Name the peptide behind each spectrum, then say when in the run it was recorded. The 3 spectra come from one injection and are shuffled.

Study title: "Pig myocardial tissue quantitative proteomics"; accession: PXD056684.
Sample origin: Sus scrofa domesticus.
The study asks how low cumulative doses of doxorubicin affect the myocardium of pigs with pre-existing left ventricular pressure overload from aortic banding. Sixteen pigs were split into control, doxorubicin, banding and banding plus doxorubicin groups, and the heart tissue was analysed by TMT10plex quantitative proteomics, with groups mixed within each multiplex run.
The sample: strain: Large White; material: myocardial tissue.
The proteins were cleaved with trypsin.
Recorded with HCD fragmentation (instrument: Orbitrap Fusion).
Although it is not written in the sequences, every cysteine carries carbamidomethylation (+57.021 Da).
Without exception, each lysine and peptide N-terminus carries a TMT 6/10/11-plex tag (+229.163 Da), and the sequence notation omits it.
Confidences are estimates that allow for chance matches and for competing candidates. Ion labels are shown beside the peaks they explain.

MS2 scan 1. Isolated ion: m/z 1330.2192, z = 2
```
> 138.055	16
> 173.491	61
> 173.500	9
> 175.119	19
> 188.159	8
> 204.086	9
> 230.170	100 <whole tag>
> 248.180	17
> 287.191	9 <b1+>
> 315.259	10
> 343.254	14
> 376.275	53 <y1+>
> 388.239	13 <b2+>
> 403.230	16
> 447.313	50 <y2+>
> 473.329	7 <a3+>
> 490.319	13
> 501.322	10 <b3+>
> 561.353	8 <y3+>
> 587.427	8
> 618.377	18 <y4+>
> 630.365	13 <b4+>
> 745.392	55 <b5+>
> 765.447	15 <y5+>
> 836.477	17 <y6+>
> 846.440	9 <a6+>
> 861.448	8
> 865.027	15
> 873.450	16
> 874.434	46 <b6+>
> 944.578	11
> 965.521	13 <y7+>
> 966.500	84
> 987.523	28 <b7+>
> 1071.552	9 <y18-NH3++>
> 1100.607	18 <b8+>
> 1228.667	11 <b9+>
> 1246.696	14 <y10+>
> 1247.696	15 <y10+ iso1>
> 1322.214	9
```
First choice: GTLEDQ(deam)IIQANPALEAFGNAK (confidence 98%)
Eluted at 238.7 min

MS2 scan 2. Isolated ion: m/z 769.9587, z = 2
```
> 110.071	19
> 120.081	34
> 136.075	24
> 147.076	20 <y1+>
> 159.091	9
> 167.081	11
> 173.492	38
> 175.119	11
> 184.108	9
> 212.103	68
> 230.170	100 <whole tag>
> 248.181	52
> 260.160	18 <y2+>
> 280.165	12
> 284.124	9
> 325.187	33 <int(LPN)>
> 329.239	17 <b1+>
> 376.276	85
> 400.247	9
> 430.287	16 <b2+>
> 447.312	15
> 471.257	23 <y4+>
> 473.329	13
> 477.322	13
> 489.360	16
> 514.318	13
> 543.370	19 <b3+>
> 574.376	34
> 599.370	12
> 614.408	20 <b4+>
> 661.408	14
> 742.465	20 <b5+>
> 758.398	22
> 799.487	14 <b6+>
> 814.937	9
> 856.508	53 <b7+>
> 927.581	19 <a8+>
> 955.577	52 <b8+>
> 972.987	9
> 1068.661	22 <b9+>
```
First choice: VTIAQGGVLPNIQ (confidence 99%)
Eluted at 186.5 min

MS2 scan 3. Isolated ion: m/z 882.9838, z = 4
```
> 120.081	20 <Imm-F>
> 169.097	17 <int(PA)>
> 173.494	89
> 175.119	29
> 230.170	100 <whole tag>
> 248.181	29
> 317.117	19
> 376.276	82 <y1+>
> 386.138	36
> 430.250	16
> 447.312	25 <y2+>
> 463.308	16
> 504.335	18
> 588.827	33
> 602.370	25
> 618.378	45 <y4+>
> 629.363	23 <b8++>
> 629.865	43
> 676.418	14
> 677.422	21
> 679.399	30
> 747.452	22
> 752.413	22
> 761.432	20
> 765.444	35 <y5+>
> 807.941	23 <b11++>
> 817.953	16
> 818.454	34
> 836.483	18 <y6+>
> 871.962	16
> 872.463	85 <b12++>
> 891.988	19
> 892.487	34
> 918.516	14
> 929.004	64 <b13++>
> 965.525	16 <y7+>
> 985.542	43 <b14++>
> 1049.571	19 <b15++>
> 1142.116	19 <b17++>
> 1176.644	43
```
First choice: EQTPGKGTLEDQ(deam)IIQANPALEAFGNAK (confidence 90%)
Eluted at 203.4 min